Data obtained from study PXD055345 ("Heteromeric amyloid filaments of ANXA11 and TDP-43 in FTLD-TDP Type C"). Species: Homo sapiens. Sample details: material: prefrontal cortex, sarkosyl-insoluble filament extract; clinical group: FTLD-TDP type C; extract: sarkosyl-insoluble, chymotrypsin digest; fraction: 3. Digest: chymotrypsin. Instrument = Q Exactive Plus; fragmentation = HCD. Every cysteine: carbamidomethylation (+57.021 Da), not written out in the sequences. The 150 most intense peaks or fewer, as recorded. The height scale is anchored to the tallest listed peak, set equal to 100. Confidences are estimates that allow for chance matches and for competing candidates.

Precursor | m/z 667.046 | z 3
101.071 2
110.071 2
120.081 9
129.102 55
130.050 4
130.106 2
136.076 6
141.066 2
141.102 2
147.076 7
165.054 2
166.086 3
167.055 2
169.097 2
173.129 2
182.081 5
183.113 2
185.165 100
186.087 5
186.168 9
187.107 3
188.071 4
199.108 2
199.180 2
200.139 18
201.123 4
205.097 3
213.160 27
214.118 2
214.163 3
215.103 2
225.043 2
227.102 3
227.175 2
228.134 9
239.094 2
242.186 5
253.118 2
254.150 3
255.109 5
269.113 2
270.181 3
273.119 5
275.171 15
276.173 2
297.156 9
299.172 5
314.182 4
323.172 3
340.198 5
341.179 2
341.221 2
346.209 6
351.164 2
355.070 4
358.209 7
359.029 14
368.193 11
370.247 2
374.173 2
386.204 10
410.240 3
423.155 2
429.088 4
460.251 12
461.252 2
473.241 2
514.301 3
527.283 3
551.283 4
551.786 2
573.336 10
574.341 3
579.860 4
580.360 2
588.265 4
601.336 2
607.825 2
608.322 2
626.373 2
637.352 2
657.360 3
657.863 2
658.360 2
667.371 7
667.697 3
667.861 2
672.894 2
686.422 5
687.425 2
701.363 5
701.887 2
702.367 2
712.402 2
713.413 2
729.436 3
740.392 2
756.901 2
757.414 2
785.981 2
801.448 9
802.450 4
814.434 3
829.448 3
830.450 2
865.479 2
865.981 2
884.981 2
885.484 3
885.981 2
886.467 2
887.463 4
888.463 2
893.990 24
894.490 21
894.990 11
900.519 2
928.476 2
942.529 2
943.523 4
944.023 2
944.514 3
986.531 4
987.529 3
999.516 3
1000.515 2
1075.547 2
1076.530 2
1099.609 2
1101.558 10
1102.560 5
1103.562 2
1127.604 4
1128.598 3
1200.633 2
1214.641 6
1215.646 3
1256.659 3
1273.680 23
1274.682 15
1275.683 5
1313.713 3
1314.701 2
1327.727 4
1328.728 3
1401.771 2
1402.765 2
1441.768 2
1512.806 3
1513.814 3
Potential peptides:
1) LVGGASLKPEFVDIINAKQ - 99%
Elemental formula: C91H151N23O27; Calculated monoisotopic mass: 1998.1150 Da; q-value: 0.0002
Peak annotations: y1 = 147.076, y2 = 275.171, y3 = 346.209, y4 = 460.251, y5 = 573.336, y6 = 686.422, y7 = 801.448, y8 = 900.519, y11 = 1273.680, y12 = 1401.771, y16(2+) = 865.479, y17(2+) = 893.990, y18(2+) = 943.523, b2 = 213.160, b3 = 270.181, b11 = 1099.609, b13 = 1313.713, b13(2+) = 657.360, y1-NH3 = 130.050, y11-NH3 = 1256.659, y17-H2O(2+) = 884.981, y17-NH3(2+) = 885.484, a2 = 185.165, a3 = 242.186, internal SL-CO = 173.129, internal SL-H2O = 183.113, internal NA = 186.087, internal VD-CO = 187.107, internal PE-CO = 199.108, internal II-CO = 199.180, internal AK = 200.139, internal SL = 201.123, internal VGG = 214.118, internal VD = 215.103, internal PE = 227.102, internal II = 227.175, internal IN = 228.134, internal GGAS = 273.119, internal INA = 299.172, internal NAK = 314.182, internal IIN = 341.221, internal PEF = 374.173, internal PEFV = 473.241, internal PEFVD = 588.265, imm Q = 101.071, imm F = 120.081, a2 13C = 186.168, b2 13C = 214.163, y2 13C = 276.173, y4 13C = 461.252, y5 13C = 574.341, b13(2+) 13C = 657.863, b13(2+) 13C2 = 658.360, y6 13C = 687.425, y7 13C = 802.450, y16(2+) 13C = 865.981, y17-NH3(2+) 13C = 885.981, y17(2+) 13C = 894.490, y17(2+) 13C2 = 894.990, y18(2+) 13C = 944.023, y11 13C = 1274.682, y11 13C2 = 1275.683, y12 13C = 1402.765